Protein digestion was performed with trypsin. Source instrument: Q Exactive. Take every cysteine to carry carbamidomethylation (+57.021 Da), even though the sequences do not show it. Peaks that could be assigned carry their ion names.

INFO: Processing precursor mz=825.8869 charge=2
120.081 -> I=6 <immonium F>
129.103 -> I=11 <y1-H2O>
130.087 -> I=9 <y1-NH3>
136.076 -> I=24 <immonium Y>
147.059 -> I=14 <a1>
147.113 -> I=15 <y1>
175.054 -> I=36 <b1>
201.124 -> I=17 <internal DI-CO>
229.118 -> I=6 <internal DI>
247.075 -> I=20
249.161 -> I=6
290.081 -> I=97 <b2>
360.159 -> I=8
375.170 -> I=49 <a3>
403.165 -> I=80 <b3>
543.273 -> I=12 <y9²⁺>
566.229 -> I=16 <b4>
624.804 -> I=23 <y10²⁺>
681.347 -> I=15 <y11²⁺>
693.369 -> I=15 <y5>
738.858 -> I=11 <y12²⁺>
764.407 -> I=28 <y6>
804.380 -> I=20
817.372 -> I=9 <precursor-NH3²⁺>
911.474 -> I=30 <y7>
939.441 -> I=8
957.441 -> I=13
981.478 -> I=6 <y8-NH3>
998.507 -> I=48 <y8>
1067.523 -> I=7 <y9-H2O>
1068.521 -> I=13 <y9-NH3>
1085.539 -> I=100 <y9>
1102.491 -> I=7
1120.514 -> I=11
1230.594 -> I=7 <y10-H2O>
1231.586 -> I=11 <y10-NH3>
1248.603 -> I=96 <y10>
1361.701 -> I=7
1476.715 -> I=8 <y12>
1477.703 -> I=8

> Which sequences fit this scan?
[Carbamyl]-MDIYSSFANRFEK [90%]

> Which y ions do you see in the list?
y1, y5, y6, y7, y8, y9, y10, y11 and y12.